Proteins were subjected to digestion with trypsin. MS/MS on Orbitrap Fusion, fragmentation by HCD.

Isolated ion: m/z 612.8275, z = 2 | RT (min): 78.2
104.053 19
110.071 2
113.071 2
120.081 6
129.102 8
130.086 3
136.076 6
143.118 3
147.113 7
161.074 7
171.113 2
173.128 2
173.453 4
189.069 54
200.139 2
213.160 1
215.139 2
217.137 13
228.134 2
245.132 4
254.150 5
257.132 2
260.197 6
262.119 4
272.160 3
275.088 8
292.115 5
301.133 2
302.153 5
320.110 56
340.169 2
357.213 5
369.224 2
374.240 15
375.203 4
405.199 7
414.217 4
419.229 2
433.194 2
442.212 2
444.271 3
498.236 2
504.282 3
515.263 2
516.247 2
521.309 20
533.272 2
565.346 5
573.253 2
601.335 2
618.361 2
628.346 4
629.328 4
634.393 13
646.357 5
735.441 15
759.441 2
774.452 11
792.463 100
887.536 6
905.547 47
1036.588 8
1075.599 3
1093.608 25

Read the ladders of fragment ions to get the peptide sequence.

The 2+ precursor ion, m/z 612.8275, has neutral mass 1223.640 Da.

y series | from C-terminus | start H2O + H+ (19.018):
y1 147.113: +128.095 = K
y2 260.197: +113.084 = L/I
y3 374.240: +114.043 = N
y4 521.309: +147.069 = F
y5 634.393: +113.084 = L/I
y6 735.441: +101.048 = T
y7 792.463: +57.022 = G
y8 905.547: +113.084 = L/I
y9 1036.588: +131.041 = M
y10 1093.608: +57.020 = G
Last y -> MH+ (whole peptide): 131.04 = M

b series | from N-terminus | start H+ (1.007):
b2 189.069: +188.062 = a gap that could be G + M, or S + T
b3 320.110: +131.041 = M
b4 433.194: +113.084 = L/I

The matching peptide is MGMLGTLFNLK; 1223.641 Da is its calculated mass. Telling L from I takes more than these masses.

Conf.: confident
Assigned peaks: 147.113 is y1, 260.197 is y2, 374.240 is y3, 521.309 is y4, 634.393 is y5, 735.441 is y6, 792.463 is y7, 905.547 is y8, 1036.588 is y9, 1093.608 is y10, 189.069 is b2, 320.110 is b3, 433.194 is b4, 129.102 is y1-H2O, 130.086 is y1-NH3, 357.213 is y3-NH3, 504.282 is y4-NH3, 774.452 is y7-H2O, 887.536 is y8-H2O, 444.271 is y8-H2O(2+), 1075.599 is y10-H2O, 573.253 is b6-H2O, 161.074 is a2, 292.115 is a3, 405.199 is a4, 143.118 is internal-LG-CO, 171.113 is internal-LG, 200.139 is internal-NL-CO, 215.139 is internal-TL, 217.137 is internal-ML-CO, 228.134 is internal-NL, 245.132 is internal-ML, 254.150 is internal-LGT-H2O, 262.119 is internal-FN, 272.160 is internal-LGT, 302.153 is internal-GML, 375.203 is internal-LFN, 419.229 is internal-GTLF, 104.053 is imm. M, 120.081 is imm. F